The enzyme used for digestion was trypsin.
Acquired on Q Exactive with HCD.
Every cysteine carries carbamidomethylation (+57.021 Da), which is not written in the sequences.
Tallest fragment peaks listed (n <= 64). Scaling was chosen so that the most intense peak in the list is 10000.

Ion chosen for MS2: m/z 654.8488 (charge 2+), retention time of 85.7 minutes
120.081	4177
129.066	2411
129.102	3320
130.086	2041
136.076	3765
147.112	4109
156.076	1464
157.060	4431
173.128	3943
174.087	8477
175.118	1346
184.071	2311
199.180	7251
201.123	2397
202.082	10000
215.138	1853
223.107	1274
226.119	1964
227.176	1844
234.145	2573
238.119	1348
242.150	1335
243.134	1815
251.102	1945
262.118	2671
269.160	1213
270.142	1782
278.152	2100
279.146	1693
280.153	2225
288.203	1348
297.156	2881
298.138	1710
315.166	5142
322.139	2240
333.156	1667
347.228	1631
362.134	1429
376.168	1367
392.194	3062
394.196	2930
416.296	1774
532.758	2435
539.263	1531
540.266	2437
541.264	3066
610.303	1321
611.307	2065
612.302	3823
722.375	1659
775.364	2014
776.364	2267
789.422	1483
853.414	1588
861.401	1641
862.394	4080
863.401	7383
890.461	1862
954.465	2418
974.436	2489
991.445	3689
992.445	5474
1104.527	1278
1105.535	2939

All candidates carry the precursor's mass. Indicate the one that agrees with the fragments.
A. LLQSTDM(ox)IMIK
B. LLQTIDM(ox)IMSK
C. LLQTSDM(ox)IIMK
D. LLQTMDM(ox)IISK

Answer: D

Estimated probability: 95%
Peak labels:
y1-H2O 129.10
y1-NH3 130.09
y1 147.11
a2 199.18
b2 227.18
y2 234.15
y3 347.23
y9-H2O++ 532.76
y6 722.38
y7-CH4SO 789.42
y7 853.41
y8-CH4SO 890.46
y8 954.47